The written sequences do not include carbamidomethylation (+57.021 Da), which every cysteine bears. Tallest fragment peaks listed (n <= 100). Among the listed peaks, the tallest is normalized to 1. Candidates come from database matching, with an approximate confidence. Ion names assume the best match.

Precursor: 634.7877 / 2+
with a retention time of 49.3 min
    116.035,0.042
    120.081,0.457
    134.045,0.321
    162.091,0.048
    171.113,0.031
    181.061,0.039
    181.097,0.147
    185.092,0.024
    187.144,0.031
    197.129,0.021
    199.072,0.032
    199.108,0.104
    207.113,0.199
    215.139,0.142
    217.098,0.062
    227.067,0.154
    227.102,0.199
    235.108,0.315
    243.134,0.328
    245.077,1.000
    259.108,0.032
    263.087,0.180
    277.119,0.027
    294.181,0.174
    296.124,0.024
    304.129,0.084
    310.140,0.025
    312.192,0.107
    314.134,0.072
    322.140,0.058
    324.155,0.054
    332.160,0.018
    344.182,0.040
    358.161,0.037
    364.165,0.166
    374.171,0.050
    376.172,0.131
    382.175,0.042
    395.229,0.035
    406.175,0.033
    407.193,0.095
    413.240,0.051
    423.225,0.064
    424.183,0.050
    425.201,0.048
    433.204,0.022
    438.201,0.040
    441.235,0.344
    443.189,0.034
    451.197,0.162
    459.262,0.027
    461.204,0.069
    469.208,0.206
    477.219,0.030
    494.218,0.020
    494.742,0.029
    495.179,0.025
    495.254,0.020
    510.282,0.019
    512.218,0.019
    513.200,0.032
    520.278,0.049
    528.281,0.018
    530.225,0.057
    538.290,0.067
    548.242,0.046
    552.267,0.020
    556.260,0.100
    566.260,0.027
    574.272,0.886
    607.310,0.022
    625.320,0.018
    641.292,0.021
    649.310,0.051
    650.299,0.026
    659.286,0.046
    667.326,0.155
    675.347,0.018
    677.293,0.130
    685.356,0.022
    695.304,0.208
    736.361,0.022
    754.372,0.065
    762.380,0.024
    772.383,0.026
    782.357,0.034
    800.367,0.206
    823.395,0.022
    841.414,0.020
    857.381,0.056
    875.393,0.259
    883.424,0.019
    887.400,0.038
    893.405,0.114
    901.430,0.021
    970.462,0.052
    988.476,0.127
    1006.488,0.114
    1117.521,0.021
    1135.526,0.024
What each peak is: 134.045 y1; 263.087 y2; 376.172 y3; 477.219 y4; 574.272 y5; 800.367 y7; 887.400 y8; 235.108 b2; 382.175 b3; 469.208 b4; 566.260 b5; 695.304 b6; 893.405 b8; 1006.488 b9; 1135.526 b10; 116.035 y1-H2O; 245.077 y2-H2O; 358.161 y3-H2O; 556.260 y5-H2O; 782.357 y7-H2O; 217.098 b2-H2O; 364.165 b3-H2O; 451.197 b4-H2O; 677.293 b6-H2O; 875.393 b8-H2O; 988.476 b9-H2O; 1117.521 b10-H2O; 207.113 a2; 171.113 internal-PT-CO; 181.097 internal-PT-H2O; 185.092 internal-SP; 187.144 internal-TL-CO; 197.129 internal-TL-H2O; 199.108 internal-PT; 215.139 internal-TL; 227.102 internal-PE; 243.134 internal-LE; 294.181 internal-PTL-H2O; 296.124 internal-SPE-H2O; 304.129 internal-SFS-H2O; 312.192 internal-PTL; 314.134 internal-SPE; 322.140 internal-SFS; 324.155 internal-PEP; 332.160 internal-FSP; 344.182 internal-TLE; 425.201 internal-PEPT; 441.235 internal-EPTL; 461.204 internal-FSPE; 538.290 internal-PEPTL; 667.326 internal-PEPTLE; 120.081 imm. F
Possible sequences:
* FSFSPEPTLED 99%
Mods: none
Elemental formula: C58H81N11O21
Calculated monoisotopic mass: 1267.5608 Da
Precursor mass error: -0.0 ppm
Intensity explained: 82%
Protein match: dCTP pyrophosphatase 1 (DCTPP1, Q9H773)
Residues: 23-33
Organism: Homo sapiens
Precursor neutral mass: 1267.561 Da
Residues whose order the peaks leave open: F1-S2

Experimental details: Species: Homo sapiens. Tandem mass spectra were obtained by HCD.